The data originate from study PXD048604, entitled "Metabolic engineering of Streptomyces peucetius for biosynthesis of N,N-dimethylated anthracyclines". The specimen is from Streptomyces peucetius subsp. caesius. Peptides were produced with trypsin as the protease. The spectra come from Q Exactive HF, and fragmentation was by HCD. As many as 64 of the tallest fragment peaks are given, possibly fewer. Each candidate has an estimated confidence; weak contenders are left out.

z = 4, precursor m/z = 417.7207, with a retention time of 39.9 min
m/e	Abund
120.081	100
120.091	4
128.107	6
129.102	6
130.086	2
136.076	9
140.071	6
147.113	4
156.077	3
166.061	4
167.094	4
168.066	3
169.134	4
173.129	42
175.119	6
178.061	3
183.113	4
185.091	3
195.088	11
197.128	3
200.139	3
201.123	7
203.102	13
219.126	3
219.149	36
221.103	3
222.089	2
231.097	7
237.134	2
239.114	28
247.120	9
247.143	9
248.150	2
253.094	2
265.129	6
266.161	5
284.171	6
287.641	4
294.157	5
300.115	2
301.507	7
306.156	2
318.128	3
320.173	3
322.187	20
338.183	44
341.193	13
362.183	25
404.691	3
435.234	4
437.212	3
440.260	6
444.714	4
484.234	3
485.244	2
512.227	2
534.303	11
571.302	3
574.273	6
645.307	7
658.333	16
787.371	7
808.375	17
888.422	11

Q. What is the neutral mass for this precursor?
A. That works out to 1666.854 Da: (m/z − 1.00728) × 4.

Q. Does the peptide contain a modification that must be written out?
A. No, none to report.

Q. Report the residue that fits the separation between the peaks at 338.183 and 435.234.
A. The step is 97.051; proline (P) has residue mass 97.053 and matches it.

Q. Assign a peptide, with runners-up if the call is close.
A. THVPVFVTESMVGHK - very strong

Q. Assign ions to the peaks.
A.
m/z 120.081: imm F
m/z 129.102: y1-H2O
m/z 130.086: y1-NH3
m/z 147.113: y1
m/z 167.094: int(GH-CO)
m/z 169.134: int(VP-CO)
m/z 173.129: int(VT-CO)
m/z 183.113: int(VT-H2O)
m/z 195.088: int(GH)
m/z 197.128: int(VP)
m/z 201.123: int(VT)
m/z 203.102: int(TE-CO)
m/z 219.149: int(VF-CO)
m/z 221.103: b2-H2O
m/z 231.097: int(TE)
m/z 237.134: int(HV)
m/z 239.114: b2
m/z 247.143: int(VF)
m/z 266.161: y2-H2O
m/z 284.171: y2
m/z 294.157: int(VGH)
m/z 318.128: int(TES)
m/z 320.173: b3-H2O
m/z 338.183: b3
m/z 341.193: y3
m/z 435.234: b4
m/z 440.260: y4
m/z 444.714: y8 2+
m/z 485.244: y9-H2O 2+
m/z 534.303: b5
m/z 571.302: y5
m/z 658.333: y6
m/z 787.371: y7
m/z 888.422: y8

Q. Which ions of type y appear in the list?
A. y1, y2, y3, y4, y5, y6, y7 and y8.

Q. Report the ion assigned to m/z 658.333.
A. The ion y6 gives the peak at m/z 658.333; it corresponds to the last 6 residues (SMVGHK), charge 1+.

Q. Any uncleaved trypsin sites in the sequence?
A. The peptide contains none.